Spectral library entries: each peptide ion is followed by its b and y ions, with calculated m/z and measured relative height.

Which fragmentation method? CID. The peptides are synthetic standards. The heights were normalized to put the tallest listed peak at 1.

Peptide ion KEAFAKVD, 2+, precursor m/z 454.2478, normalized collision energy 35
233.113=0.270 "y(2)"
258.145=0.070 "b(2)"
290.160=0.010 "y(5)++"
329.182=0.070 "b(3)"
338.195=0.040 "b(6)++"
361.208=0.120 "y(3)"
387.729=1.000 "b(7)++"
390.200=0.020 "y(7)++"
432.245=0.140 "y(4)"
476.250=0.040 "b(4)"
547.287=0.180 "b(5)"
579.314=0.130 "y(5)"
650.351=0.580 "y(6)"
675.382=0.540 "b(6)"
774.451=0.030 "b(7)"
779.393=0.800 "y(7)"

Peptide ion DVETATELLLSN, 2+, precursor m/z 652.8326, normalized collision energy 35
215.103=0.040 "b(2)"
220.093=0.280 "y(2)"
333.177=0.320 "y(3)"
344.145=0.070 "b(3)"
445.193=0.060 "b(4)"
446.261=0.380 "y(4)"
516.230=0.310 "b(5)"
559.345=0.390 "y(5)"
617.278=0.430 "b(6)"
688.388=0.550 "y(6)"
746.320=0.200 "b(7)"
789.435=1.000 "y(7)"
859.404=0.460 "b(8)"
860.472=0.260 "y(8)"
961.520=0.140 "y(9)"
972.488=0.640 "b(9)"
1085.573=0.760 "b(10)"
1090.563=0.050 "y(10)"
1172.604=0.270 "b(11)"

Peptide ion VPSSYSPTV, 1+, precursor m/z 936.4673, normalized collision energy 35
284.160=0.010 "b(3)"
316.187=0.224 "y(3)"
371.193=0.051 "b(4)"
403.219=0.255 "y(4)"
534.256=0.306 "b(5)"
566.282=0.031 "y(5)"
621.288=1.000 "b(6)"
653.314=0.051 "y(6)"
718.341=0.082 "b(7)"
740.346=0.071 "y(7)"
819.388=0.469 "b(8)"
837.399=0.490 "y(8)"

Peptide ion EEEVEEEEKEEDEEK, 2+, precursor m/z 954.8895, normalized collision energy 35
276.155=0.056 "y(2)"
388.135=0.222 "b(3)"
405.198=0.333 "y(3)"
487.203=0.111 "b(4)"
520.225=0.333 "y(4)"
616.246=0.167 "b(5)"
630.759=0.167 "b(10)++"
647.270=0.111 "y(10)++"
649.268=0.389 "y(5)"
711.791=0.167 "y(11)++"
745.289=0.167 "b(6)"
761.326=0.667 "y(12)++"
778.310=0.611 "y(6)"
817.315=0.333 "b(13)++"
825.847=1.000 "y(13)++"
874.331=0.111 "b(7)"
881.837=0.167 "b(14)++"
890.368=0.500 "y(14)++"
906.405=0.889 "y(7)"
1003.374=0.222 "b(8)"
1035.448=0.667 "y(8)"
1131.469=0.056 "b(9)"
1164.490=0.611 "y(9)"
1260.511=0.167 "b(10)"
1293.533=0.778 "y(10)"
1389.554=0.278 "b(11)"
1422.575=0.778 "y(11)"
1504.581=0.667 "b(12)"
1521.644=0.111 "y(12)"
1633.624=0.222 "b(13)"
1762.666=0.222 "b(14)"

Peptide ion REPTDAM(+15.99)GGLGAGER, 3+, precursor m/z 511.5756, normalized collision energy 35
175.119=0.020 "y(1)"
286.151=0.020 "b(2)"
301.666=0.050 "y(6)++"
304.162=0.040 "y(2)"
330.177=0.030 "y(7)++"
335.661=0.040 "b(6)++"
358.688=0.090 "y(8)++"
361.183=0.320 "y(3)"
409.179=0.320 "b(7)++"
432.220=0.290 "y(4)"
437.690=0.130 "b(8)++"
466.201=0.270 "b(9)++"
467.724=0.080 "y(10)++"
484.251=0.050 "b(4)"
489.242=1.000 "y(5)"
522.743=0.510 "b(10)++"
551.253=0.260 "b(11)++"
586.772=0.280 "b(12)++"
599.278=0.050 "b(5)"
602.326=0.110 "y(6)"
615.283=0.050 "b(13)++"
624.288=0.020 "y(13)++"
659.347=0.110 "y(7)"
670.315=0.110 "b(6)"
679.804=0.060 "b(14)++"
716.369=0.250 "y(8)"
817.351=0.050 "b(7)"
863.404=0.010 "y(9)"
874.372=0.020 "b(8)"
931.394=0.090 "b(9)"

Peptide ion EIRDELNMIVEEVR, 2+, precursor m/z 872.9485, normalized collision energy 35
274.187=0.100 "y(2)"
399.235=0.030 "b(3)"
403.230=0.050 "y(3)"
514.262=0.080 "b(4)"
532.273=0.030 "y(4)"
631.341=0.090 "y(5)"
643.305=0.070 "b(5)"
671.837=0.020 "b(11)++"
744.425=0.070 "y(6)"
751.885=0.020 "y(12)++"
756.389=0.030 "b(6)"
785.893=0.010 "b(13)++"
808.427=1.000 "y(13)++"
989.508=0.070 "y(8)"
1001.472=0.040 "b(8)"
1102.593=0.130 "y(9)"
1114.556=0.050 "b(9)"
1213.625=0.080 "b(10)"
1231.635=0.100 "y(10)"
1342.667=0.100 "b(11)"
1346.662=0.070 "y(11)"
1471.710=0.170 "b(12)"
1570.778=0.050 "b(13)"

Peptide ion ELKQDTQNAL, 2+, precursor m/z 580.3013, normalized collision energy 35
203.139=0.069 "y(2)"
243.134=0.034 "b(2)"
317.182=0.103 "y(3)"
371.229=0.052 "b(3)"
445.241=0.190 "y(4)"
459.238=0.103 "y(8)++"
479.235=0.121 "b(8)++"
499.287=0.052 "b(4)"
514.754=1.000 "b(9)++"
515.780=0.345 "y(9)++"
546.288=0.069 "y(5)"
614.314=0.052 "b(5)"
661.315=0.034 "y(6)"
715.362=0.034 "b(6)"
789.374=0.086 "y(7)"
843.421=0.103 "b(7)"
917.469=0.086 "y(8)"
957.464=0.069 "b(8)"
1028.501=0.155 "b(9)"
1030.553=0.052 "y(9)"

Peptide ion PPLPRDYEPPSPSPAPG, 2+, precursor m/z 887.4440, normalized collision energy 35
341.182=0.040 "y(4)"
525.267=0.100 "y(6)"
676.378=0.040 "b(6)"
709.352=0.020 "y(8)"
717.357=0.040 "b(13)++"
765.883=0.060 "b(14)++"
790.391=0.010 "y(15)++"
801.402=1.000 "b(15)++"
806.404=0.440 "y(9)"
839.441=0.050 "b(7)"
849.928=0.050 "b(16)++"
935.447=0.020 "y(10)"
968.484=0.470 "b(8)"
1065.536=0.030 "b(9)"
1098.510=0.020 "y(11)"
1249.621=0.280 "b(11)"
1433.706=0.170 "b(13)"
1601.796=0.120 "b(15)"

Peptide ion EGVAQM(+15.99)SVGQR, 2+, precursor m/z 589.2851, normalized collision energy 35
175.119=0.080 "y(1)"
187.071=0.020 "b(2)"
286.140=0.080 "b(3)"
303.178=0.100 "y(2)"
347.171=0.020 "y(6)++"
357.177=0.040 "b(4)"
360.199=1.000 "y(3)"
411.200=0.180 "y(7)++"
446.719=0.450 "y(8)++"
459.267=0.220 "y(4)"
485.235=0.080 "b(5)"
496.253=0.190 "y(9)++"
524.764=0.090 "y(10)++"
546.299=0.450 "y(5)"
632.271=0.050 "b(6)"
693.335=0.650 "y(6)"
719.303=0.040 "b(7)"
818.371=0.090 "b(8)"
821.393=0.300 "y(7)"
875.393=0.060 "b(9)"
892.431=0.320 "y(8)"
1003.451=0.110 "b(10)"